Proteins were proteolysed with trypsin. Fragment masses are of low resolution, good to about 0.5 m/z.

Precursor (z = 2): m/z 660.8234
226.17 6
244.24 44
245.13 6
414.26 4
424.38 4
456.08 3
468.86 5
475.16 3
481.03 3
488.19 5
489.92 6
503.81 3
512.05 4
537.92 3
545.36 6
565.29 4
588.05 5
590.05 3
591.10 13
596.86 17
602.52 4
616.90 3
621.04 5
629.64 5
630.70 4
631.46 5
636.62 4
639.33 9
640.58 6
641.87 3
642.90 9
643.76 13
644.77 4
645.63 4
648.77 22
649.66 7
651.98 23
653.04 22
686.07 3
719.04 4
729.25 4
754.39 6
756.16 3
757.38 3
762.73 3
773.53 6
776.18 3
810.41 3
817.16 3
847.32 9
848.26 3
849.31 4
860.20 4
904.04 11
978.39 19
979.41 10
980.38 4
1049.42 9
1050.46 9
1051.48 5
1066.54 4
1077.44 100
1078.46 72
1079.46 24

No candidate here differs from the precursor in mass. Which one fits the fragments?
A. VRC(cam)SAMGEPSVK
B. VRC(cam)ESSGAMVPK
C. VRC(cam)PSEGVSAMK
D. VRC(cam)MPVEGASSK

Answer: B, VRC(cam)ESSGAMVPK.

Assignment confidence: near certain, 98%
Fragment ions: 226.17: y2-H2O | 244.24: y2 | 651.98: prec-H2O(2+) | 847.32: b8 | 848.26: b8+i | 978.39: b9 | 979.41: b9+i | 1049.42: a10 | 1077.44: b10 | 1078.46: b10+i